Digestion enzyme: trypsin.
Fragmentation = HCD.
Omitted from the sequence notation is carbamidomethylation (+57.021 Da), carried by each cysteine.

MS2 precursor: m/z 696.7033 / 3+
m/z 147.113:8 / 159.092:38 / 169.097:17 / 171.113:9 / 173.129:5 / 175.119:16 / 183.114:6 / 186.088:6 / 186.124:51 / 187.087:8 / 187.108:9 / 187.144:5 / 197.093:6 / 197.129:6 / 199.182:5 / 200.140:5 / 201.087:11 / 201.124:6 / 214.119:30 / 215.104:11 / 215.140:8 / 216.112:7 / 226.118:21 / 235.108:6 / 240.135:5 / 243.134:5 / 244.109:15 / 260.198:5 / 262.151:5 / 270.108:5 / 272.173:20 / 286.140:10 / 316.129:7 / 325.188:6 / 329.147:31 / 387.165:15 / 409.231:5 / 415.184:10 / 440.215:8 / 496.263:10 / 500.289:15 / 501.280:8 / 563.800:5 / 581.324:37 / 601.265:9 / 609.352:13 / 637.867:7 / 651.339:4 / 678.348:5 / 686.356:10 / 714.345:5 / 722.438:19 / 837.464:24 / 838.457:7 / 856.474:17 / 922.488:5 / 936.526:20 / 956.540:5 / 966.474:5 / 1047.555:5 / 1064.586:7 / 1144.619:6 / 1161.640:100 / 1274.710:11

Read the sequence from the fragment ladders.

Precursor neutral mass is 2087.088 Da (m/z 696.7033, charge state 3+).

y series, read from the C-terminus, starting from water plus a proton (19.018):
y1 175.119: +156.101 = R
y2 272.173: +97.054 = P
y3 409.231: +137.058 = H
y4 496.263: +87.032 = S
y5 609.352: +113.089 = L/I
y6 722.438: +113.086 = L/I
y7 837.464: +115.026 = D
y8 936.526: +99.062 = V
y9 1064.586: +128.060 = Q
y10 1161.640: +97.054 = P
y11 1274.710: +113.070 = L/I
Beyond the last y ion, up to the whole peptide (MH+): 813.39 = unidentified residues

b series, N-terminal residue first, counted from a proton (1.007):
b2 214.119: +213.112 = tentatively G + R, or N + V, order unknown
b3 329.147: +115.028 = D

b 329.147 plus y 1274.710 differs from the neutral mass plus two protons by 485.25 = unidentified residues

From these steps alone: (213.112 Da)D(485.25 Da)LPQVDLLSHPR. Each L may be isoleucine.

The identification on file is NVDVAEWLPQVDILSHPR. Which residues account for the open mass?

213.112 = NV (calculated 213.111)
485.25 = VAEW (calculated 485.227)
Total: 2087.080 Da calculated, 2087.088 Da from the precursor.

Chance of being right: 99%
What each peak is:
m/z 175.119: y1 +R
m/z 272.173: y2 +P
m/z 409.231: y3 +H
m/z 496.263: y4 +S
m/z 609.352: y5 +L
m/z 722.438: y6 +I
m/z 837.464: y7 +D
m/z 936.526: y8 +V
m/z 1064.586: y9 +Q
m/z 1161.640: y10 +P
m/z 581.324: y10²⁺
m/z 1274.710: y11 +L
m/z 637.867: y11²⁺
m/z 214.119: b2 +NV
m/z 329.147: b3 +D
m/z 1047.555: y9-NH3
m/z 1144.619: y10-NH3
m/z 197.093: b2-NH3
m/z 186.124: a2
m/z 171.113: internal-VA
m/z 173.129: internal-LS-CO
m/z 183.114: internal-LS-H2O
m/z 187.108: internal-VD-CO
m/z 201.087: internal-AE
m/z 201.124: internal-LS
m/z 215.104: internal-VD
m/z 226.118: internal-PQ
m/z 286.140: internal-DVA
m/z 316.129: internal-EW
m/z 325.188: internal-PQV
m/z 387.165: internal-AEW
m/z 415.184: internal-DVAE
m/z 440.215: internal-PQVD
m/z 159.092: immonium W